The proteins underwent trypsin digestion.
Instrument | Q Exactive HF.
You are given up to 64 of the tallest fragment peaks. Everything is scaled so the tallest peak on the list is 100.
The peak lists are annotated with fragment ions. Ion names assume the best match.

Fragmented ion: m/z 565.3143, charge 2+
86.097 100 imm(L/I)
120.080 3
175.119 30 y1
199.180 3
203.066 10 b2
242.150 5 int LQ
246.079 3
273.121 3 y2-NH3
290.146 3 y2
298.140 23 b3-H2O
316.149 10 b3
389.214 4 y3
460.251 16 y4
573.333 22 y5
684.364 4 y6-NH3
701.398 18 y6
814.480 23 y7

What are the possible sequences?
DSILQLAVDR
Estimated probability: 99%

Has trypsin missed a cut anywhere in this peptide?
Zero.

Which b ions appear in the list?
b2 and b3.

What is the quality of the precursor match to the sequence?
Using the theoretical m/z of 565.3142, one obtains an error of +0.1 ppm.

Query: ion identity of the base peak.
The peak at m/z 86.097 is imm(L/I): the immonium ion of leucine or isoleucine.